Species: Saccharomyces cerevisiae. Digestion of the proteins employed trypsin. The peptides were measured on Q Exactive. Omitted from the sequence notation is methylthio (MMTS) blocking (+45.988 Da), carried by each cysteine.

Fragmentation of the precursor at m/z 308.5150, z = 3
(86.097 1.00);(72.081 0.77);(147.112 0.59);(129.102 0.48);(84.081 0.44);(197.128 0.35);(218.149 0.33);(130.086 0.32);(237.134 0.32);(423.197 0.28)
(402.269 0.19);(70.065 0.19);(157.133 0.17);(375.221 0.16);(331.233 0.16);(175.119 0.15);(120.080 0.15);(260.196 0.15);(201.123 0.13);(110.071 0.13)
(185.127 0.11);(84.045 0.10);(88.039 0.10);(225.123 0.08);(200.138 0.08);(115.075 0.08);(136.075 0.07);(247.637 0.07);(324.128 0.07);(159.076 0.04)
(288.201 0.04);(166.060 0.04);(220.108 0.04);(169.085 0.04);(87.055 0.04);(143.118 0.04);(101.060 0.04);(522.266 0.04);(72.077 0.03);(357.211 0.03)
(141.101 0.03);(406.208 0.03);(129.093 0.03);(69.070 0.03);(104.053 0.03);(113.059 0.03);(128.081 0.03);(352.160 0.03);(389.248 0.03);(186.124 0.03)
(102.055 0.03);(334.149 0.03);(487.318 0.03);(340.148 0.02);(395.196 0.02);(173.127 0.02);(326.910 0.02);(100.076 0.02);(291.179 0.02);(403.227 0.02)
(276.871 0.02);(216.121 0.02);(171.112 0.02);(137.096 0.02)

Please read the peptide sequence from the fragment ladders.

Taking the precursor at m/z 308.5150 with its charge of 3+, we get a neutral mass of 922.523 Da.

y series, C-terminal residue first, counted from water plus a proton (19.018):
y1 147.112: +128.094 = K
y2 218.149: +71.037 = A
y3 331.233: +113.084 = L/I
y4 402.269: +71.036 = A
How far from the last y ion to MH+? 521.26 = unidentified residues

The b ions, taken from the N-terminus, build up from a proton (1.007):
b2 237.134: +236.127 = a gap consistent with H + V
b3 352.160: +115.026 = a gap consistent with D
b4 423.197: +71.037 = A
b5 522.266: +99.069 = V

The steps fix {236.127}{115.026}AVALAK, where a mass stands for residues that they leave open. L is written for L/I.

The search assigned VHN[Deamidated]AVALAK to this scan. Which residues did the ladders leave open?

236.127: VH, 236.127 by calculation
115.026: N[Deamidated], 115.027 by calculation
Peptide mass: 922.524 Da (calculated).

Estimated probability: 99%
Ion assignments: 147.11 = y1+; 218.15 = y2+; 331.23 = y3+; 402.27 = y4+; 237.13 = b2+; 352.16 = b3+; 423.20 = b4+; 522.27 = b5+; 129.10 = y1-H2O+; 130.09 = y1-NH3+; 200.14 = y2-H2O+; 201.12 = y2-NH3+; 334.15 = b3-H2O+; 143.12 = int(AV-CO); 157.13 = int(AL-CO); 171.11 = int(AV); 185.13 = int(AL); 324.13 = int(HN[Deamidated]A); 72.08 = Imm-V; 84.08 = Imm-K-NH3; 86.10 = Imm-L/I; 110.07 = Imm-H